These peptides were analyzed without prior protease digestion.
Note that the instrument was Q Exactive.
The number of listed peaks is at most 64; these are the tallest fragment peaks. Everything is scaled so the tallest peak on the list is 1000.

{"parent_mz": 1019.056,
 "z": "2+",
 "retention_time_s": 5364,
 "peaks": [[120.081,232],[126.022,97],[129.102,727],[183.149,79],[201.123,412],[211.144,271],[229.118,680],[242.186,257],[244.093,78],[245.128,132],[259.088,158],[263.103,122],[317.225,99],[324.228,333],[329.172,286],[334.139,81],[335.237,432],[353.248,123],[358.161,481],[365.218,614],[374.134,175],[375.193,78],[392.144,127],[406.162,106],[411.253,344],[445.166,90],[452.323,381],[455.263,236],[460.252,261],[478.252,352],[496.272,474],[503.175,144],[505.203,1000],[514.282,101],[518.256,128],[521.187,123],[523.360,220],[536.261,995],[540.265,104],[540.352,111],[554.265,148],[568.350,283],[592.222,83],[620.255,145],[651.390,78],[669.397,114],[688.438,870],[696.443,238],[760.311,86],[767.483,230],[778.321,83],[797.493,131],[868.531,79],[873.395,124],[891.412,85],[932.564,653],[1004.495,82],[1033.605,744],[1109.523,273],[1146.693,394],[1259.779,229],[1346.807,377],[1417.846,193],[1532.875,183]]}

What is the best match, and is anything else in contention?
- VEEFDASLLTPFPLLKAF 0.99

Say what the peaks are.
365.218: y3+
688.438: y6+
932.564: y8+
1033.605: y9+
1146.693: y10+
1259.779: y11+
1346.807: y12+
1417.846: y13+
1532.875: y14+
229.118: b2+
358.161: b3+
620.255: b5+
778.321: b7+
891.412: b8+
1004.495: b9+
760.311: b7-H2O+
873.395: b8-H2O+
201.123: a2+
324.228: internal PLL
334.139: internal FDA
374.134: internal EFD-H2O
392.144: internal EFD
406.162: internal EEF
452.323: internal PLLK
455.263: internal PFPL
521.187: internal EEFD
523.360: internal PLLKA
568.350: internal PFPLL
696.443: internal PFPLLK
120.081: imm(F)

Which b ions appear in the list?
b2, b3, b5, b7, b8 and b9.